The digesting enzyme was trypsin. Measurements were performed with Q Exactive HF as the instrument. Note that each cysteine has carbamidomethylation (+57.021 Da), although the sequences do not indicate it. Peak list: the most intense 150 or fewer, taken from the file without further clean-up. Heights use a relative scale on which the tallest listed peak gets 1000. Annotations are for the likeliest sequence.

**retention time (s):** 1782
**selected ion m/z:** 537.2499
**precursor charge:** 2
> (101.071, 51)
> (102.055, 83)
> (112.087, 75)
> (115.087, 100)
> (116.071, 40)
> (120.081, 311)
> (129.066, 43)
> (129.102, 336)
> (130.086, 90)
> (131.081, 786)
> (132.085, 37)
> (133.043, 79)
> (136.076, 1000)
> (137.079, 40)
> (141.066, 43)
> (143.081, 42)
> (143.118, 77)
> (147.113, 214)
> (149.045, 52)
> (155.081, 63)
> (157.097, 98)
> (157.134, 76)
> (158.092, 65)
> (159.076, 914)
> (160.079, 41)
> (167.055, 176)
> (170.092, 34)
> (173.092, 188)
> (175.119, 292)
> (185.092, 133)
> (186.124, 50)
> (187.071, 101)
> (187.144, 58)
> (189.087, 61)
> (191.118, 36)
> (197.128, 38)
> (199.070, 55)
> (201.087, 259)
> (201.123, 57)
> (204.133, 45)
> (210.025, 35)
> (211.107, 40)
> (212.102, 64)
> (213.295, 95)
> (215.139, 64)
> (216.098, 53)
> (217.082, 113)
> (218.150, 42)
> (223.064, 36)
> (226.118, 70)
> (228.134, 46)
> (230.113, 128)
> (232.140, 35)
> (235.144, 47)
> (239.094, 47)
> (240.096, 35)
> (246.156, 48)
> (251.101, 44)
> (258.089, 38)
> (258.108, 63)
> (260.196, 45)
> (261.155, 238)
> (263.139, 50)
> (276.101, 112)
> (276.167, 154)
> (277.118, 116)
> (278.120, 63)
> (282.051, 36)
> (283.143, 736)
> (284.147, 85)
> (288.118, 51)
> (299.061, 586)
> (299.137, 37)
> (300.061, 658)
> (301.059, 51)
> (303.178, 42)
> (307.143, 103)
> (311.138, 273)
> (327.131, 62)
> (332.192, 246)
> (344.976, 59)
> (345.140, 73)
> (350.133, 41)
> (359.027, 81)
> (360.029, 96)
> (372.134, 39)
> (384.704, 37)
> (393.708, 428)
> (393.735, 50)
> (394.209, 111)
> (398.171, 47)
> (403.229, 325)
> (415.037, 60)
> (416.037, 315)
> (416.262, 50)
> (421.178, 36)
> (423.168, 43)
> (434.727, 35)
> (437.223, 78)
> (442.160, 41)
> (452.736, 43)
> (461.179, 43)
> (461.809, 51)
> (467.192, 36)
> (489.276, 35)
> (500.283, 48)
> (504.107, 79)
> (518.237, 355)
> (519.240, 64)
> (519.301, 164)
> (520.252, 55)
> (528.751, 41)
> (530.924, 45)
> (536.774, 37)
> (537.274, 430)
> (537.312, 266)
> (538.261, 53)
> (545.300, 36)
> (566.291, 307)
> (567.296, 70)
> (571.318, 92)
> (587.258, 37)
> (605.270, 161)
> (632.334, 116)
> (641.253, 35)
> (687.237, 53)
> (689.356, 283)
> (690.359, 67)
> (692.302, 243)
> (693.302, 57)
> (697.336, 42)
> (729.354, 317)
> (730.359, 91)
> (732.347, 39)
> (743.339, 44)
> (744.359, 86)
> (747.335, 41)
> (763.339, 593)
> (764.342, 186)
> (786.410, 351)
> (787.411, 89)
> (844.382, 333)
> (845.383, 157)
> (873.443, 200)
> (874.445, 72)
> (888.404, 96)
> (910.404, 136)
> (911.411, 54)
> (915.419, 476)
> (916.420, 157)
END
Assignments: 147.113: y(1)+ +K | 204.133: y(2)+ +G | 261.155: y(3)+ +G | 332.192: y(4)+ +A | 403.229: y(5)+ +A | 566.291: y(6)+ +Y | 729.354: y(7)+ +Y | 844.382: y(8)+ +D | 915.419: y(9)+ +A | 159.076: b(2)+ +SA | 230.113: b(3)+ +A | 345.140: b(4)+ +D | 129.102: y(1)-H2O+ | 130.086: y(1)-NH3+ | 186.124: y(2)-H2O+ | 141.066: b(2)-H2O+ | 212.102: b(3)-H2O+ | 327.131: b(4)-H2O+ | 131.081: a(2)+ | 258.108: internal-AAD | 350.133: internal-ADY | 398.171: internal-YYA | 442.160: internal-DYY | 136.076: Y immonium | 132.085: a(2)+ iso1 | 137.079: Y immonium iso1 | 160.079: b(2)+ iso1 | 567.296: y(6)+ iso1 | 730.359: y(7)+ iso1 | 845.383: y(8)+ iso1 | 916.420: y(9)+ iso1
Ranking:
* SAADYYAAGGK - almost certain, 99%
Modifications: none | Molecular formula: C47H68N12O17 | Precursor mass error: +2.5 ppm | Backbone bonds with an ion: 9 of 10 | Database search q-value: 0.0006 | Stretches of unproven order: S1-A2